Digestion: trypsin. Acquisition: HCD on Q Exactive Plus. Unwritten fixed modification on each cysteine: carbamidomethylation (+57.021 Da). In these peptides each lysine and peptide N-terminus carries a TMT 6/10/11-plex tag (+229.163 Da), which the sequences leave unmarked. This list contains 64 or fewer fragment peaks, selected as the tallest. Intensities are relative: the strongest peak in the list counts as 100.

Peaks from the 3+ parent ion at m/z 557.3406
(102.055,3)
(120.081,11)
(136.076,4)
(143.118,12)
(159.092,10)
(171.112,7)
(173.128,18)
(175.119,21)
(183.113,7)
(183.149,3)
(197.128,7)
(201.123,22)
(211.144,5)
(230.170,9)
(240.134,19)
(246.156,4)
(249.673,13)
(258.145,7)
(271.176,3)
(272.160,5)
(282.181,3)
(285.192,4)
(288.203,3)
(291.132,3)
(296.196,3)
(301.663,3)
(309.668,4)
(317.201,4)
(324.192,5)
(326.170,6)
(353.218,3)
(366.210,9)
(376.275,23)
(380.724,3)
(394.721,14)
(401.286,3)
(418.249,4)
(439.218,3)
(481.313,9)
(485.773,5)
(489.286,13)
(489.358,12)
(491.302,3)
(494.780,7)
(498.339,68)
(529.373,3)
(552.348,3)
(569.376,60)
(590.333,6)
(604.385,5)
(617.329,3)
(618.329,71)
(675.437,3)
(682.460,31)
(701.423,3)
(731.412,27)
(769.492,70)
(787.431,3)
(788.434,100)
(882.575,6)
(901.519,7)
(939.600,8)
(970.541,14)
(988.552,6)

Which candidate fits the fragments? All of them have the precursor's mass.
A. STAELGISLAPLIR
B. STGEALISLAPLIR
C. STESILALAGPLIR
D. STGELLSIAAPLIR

Choose A, STAELGISLAPLIR. b and y ions that find a matching peak: 19 for A, 15 for B, 7 for C and 9 for D.

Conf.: 0.99
Assigned peaks: immonium E = 102.055, int(LG-CO) = 143.118, int(LG) = 171.112, int(IS-CO) = 173.128, y(1) = 175.119, int(IS-H2O) = 183.113, int(PL-CO) = 183.149, int(IS) = 201.123, int(PL) = 211.144, whole tag = 230.170, int(GIS-H2O) = 240.134, y(4)++ = 249.673, int(GIS) = 258.145, y(2)-NH3 = 271.176, int(SLA) = 272.160, int(LAP) = 282.181, y(5)++ = 285.192, y(2) = 288.203, b(1) = 317.201, y(3) = 401.286, b(2) = 418.249, y(4)-NH3 = 481.313, b(3) = 489.286, y(4) = 498.339, y(5)-NH3 = 552.348, y(5) = 569.376, a(4) = 590.333, b(4) = 618.329, y(6) = 682.460, b(5) = 731.412, y(7) = 769.492, b(6) = 788.434, y(8) = 882.575, b(7) = 901.519, y(9) = 939.600, b(8)-H2O = 970.541, b(8) = 988.552